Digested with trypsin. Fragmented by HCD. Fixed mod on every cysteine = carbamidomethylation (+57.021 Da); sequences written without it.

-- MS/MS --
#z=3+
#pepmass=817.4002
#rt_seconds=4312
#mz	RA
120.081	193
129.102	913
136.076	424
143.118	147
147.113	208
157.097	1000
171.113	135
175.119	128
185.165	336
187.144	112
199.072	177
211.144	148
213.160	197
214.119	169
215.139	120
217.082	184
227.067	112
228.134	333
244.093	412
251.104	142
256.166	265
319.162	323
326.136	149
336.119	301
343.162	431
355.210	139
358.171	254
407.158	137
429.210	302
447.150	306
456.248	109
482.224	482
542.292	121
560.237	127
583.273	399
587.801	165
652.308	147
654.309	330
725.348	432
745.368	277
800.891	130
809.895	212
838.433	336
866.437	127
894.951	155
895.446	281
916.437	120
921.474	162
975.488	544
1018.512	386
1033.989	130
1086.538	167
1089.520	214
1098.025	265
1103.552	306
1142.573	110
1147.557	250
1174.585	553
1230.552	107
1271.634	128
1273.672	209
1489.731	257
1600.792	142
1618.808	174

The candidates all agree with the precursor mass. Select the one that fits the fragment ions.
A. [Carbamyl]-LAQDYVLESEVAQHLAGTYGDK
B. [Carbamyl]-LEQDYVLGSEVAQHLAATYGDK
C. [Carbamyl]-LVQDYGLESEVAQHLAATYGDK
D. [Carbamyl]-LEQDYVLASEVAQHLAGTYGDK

C. Number of matched b and y ions: 10 for A, 16 for B, 21 for C and 9 for D.

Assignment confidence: 0.99
Peak annotations: 147.113 is y1+, 319.162 is y3+, 482.224 is y4+, 583.273 is y5+, 654.309 is y6+, 725.348 is y7+, 838.433 is y8+, 975.488 is y9+, 1103.552 is y10+, 1174.585 is y11+, 587.801 is y11++, 1489.731 is y14+, 745.368 is y14++, 809.895 is y15++, 866.437 is y16++, 894.951 is y17++, 1033.989 is y19++, 1098.025 is y20++, 1147.557 is y21++, 157.097 is b1+, 256.166 is b2+, 800.891 is y15-H2O++, 129.102 is a1+, 143.118 is GL-CO internal, 171.113 is GL internal, 199.072 is ES-H2O internal, 217.082 is ES internal, 228.134 is VQ internal, 244.093 is QD internal, 336.119 is DYG internal, 343.162 is VQD internal, 407.158 is QDY internal, 136.076 is immonium Y, 895.446 is y17++ iso1